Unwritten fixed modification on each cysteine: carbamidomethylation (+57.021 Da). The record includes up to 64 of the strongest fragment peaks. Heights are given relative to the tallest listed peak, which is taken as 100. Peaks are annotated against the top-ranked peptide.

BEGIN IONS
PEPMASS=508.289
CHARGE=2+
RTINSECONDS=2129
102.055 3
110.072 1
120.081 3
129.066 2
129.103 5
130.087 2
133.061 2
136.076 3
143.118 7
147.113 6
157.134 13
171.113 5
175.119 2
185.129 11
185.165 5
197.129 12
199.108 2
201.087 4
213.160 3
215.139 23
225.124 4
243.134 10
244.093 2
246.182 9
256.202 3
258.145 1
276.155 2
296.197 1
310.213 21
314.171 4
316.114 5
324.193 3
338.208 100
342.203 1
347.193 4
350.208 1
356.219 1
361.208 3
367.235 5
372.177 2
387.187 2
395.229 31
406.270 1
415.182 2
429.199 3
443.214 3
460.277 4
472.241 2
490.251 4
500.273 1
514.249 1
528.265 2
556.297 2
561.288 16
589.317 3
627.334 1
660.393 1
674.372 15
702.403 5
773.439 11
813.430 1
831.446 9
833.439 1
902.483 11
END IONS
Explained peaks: y1 +K 147.113 | y2 +E 276.155 | y3 +A 347.193 | y4 +L 460.277 | y5 +E 589.317 | y6 +L 702.403 | y7 +E 831.446 | y8 +A 902.483 | b2 +IA 185.129 | b3 +E 314.171 | b5 +LE 556.297 | y1-H2O 129.103 | y1-NH3 130.087 | y2-H2O 258.145 | y7-H2O 813.430 | a2 157.134 | imm(E) 102.055
Candidate: IAELELAEK, firm
PTMs: none
Monoisotopic mass: 1014.5597 Da
Share of listed intensity explained: 20%
Backbone bonds with an ion: 8 of 8
Stretches of unproven order: none

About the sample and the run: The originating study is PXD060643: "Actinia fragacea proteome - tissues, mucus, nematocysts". Biological source: Actinia fragacea. Proteins were proteolysed with trypsin. Note that the data were acquired on Q Exactive HF with HCD fragmentation.